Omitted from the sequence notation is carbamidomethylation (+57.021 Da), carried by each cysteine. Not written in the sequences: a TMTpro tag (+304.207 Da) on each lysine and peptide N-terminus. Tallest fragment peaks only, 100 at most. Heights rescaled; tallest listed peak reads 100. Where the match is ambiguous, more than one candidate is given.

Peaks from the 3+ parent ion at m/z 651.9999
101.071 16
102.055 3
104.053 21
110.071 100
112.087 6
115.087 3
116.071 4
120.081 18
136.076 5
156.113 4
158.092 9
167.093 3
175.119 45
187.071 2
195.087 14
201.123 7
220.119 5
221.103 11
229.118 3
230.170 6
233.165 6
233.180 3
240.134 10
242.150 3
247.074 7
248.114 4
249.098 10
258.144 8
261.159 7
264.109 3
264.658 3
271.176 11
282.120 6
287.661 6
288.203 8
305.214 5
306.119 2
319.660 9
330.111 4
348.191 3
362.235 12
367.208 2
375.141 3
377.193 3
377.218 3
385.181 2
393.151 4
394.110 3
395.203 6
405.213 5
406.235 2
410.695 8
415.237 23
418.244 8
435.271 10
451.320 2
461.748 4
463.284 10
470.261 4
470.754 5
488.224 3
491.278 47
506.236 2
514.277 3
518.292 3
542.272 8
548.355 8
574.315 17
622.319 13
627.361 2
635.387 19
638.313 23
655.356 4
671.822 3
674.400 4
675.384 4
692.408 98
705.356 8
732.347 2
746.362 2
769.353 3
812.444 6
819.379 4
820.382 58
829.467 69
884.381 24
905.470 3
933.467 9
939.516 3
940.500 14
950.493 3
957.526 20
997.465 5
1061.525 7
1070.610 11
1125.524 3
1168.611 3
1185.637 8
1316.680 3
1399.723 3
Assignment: GEM[+15.9949]MDLQHGSLFLR
P(correct): 90%
Competing matches: GEMM[+15.9949]DLQHGSLFLR (5%)
The site of the modification is ambiguous.
Mods: oxidation on M3
Theoretical neutral mass: 1952.9773 Da
Error: +0.3 ppm
Bonds covered: 13 of 13
From protein: L-lactate dehydrogenase A chain (LDHA, P00338)
Residues: 60-73
Protein's organism: Homo sapiens
Ions assigned (first sequence): imm. Q (101.071), imm. E (102.055), imm. M (104.053), imm. H (110.071), imm. R-NH3 (112.087), imm. F (120.081), y1-NH3 (158.092), internal HG-CO (167.093), y1 (175.119), internal HG (195.087), internal SL (201.123), internal DL (229.118), internal LF-CO (233.165), internal GSL-H2O (240.134), internal LQ (242.150), internal MD (247.074), internal GSL (258.144), internal LF (261.159), internal HGS-H2O (264.109), y2-NH3 (271.176), internal HGS (282.120), y2 (288.203), whole tag (305.214), internal SLF (348.191), b1 (362.235), internal M[+15.9949]MD (394.110), internal HGSL (395.203), internal GSLF (405.213), y7-H2O^2+ (406.235), y7^2+ (415.237), y3-NH3 (418.244), y3 (435.271), a2 (463.284), y8-H2O^2+ (470.261), y8-NH3^2+ (470.754), b2 (491.278), y4 (548.355), b3-CH4SO (574.315), y5 (635.387), b3 (638.313), y6-H2O (674.400), y6-NH3 (675.384), y6 (692.408), b4-CH4SO (705.356), b4 (769.353), y7-NH3 (812.444), b5-CH4SO (820.382), y7 (829.467), b5 (884.381), b6-CH4SO (933.467), y8-H2O (939.516), y8-NH3 (940.500), y8 (957.526), b6 (997.465), b7-CH4SO (1061.525), y9 (1070.610), b7 (1125.524), y10-NH3 (1168.611), y10 (1185.637), y11 (1316.680)

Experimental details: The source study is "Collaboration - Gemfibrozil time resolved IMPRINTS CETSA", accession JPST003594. The biological material was derived from Homo sapiens. Time-resolved IMPRINTS-CETSA (thermal shift proteomics) study of PC3 prostate cancer cells treated with 1 mM gemfibrozil, to find proteins whose thermal stability changes over time after treatment. DMSO control and four treatment times (30 min, 2 h, 6 h, 12 h) in three biological replicates were TMT16-multiplexed per heating temperature and fractionated before LC-MS. Sample details: strain: PC3; fraction: 12. Enzyme: trypsin. Which instrument and fragmentation? Q Exactive and HCD.